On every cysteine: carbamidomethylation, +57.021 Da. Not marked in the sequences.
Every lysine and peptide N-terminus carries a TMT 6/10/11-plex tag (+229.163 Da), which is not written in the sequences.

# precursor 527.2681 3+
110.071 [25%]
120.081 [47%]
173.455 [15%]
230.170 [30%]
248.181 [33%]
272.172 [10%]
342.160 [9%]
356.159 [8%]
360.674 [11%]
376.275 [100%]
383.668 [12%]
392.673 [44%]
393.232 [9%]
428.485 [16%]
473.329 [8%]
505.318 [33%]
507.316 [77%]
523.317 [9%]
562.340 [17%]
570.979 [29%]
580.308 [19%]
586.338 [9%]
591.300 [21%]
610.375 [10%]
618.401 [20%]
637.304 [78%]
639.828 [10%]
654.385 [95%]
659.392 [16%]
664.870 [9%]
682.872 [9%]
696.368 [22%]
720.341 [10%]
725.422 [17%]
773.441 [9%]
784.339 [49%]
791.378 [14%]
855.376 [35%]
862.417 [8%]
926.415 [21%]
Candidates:
1. YEDM(ox)AAFMK, 99%
Molecular formula: C65[13C]8H112N12[15N]2O20S2 | Intensity explained: 58% | Bond coverage: 7 of 8 | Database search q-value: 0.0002 | Protein: 14-3-3 protein sigma (SFN, P31947) | Organism: Homo sapiens | Observed mass: 1578.782 Da
Fragment annotation: 376.275 [y1] | 507.316 [y2] | 654.385 [y3] | 725.422 [y4] | 393.232 [b1] | 637.304 [b3] | 784.339 [b4] | 855.376 [b5] | 926.415 [b6] | 720.341 [b4-CH4SO] | 791.378 [b5-CH4SO] | 862.417 [b6-CH4SO] | 120.081 [Imm-F] | 230.170 [intact tag]

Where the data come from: Derived from Homo sapiens. Recorded for this sample: material: sperm from semen; clinical group: normal. Enzymatic digestion was performed using trypsin. Instrument used: Orbitrap Fusion. Fragmentation used: HCD.